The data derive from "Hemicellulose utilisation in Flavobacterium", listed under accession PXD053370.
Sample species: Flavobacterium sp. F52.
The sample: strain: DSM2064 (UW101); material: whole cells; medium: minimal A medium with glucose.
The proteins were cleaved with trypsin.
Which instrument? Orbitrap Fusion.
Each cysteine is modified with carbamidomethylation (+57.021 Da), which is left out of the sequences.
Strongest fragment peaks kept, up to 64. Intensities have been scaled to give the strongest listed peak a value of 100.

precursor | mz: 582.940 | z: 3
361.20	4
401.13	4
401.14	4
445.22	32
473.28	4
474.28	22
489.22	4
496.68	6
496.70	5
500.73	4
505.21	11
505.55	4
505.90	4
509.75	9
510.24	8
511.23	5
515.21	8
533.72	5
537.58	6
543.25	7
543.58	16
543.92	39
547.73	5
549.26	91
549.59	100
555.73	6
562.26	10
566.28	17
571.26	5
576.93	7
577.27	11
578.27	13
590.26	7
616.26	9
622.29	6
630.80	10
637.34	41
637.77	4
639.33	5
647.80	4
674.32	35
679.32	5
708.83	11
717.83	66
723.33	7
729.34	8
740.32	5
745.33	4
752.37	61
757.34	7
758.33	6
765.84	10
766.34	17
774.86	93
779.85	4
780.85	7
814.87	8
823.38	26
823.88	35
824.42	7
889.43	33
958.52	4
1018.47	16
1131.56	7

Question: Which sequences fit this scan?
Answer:
#1 TPNSSELEHDYLWR [99%]

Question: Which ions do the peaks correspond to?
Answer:
mz,ion
549.59,y13+++ isotope
774.86,y12++
549.26,y13+++
717.83,y11++
752.37,y5
637.34,y4
674.32,y10++
823.88,y13++ isotope
889.43,y6
445.22,y6++
823.38,y13++
474.28,y3
766.34,y12-NH3++
566.28,y8++
1018.47,y7
577.27,p-NH3+++
708.83,y11-H2O++
630.80,y9++
765.84,y12-H2O++
509.75,y7++
616.26,b6
729.34,b7
515.21,internal PNSSE
814.87,y13-NH3++
1131.56,y8
576.93,p-H2O+++
622.29,y9-NH3++
555.73,b10++
500.73,y7-H2O++
361.20,y2
489.22,b9-H2O++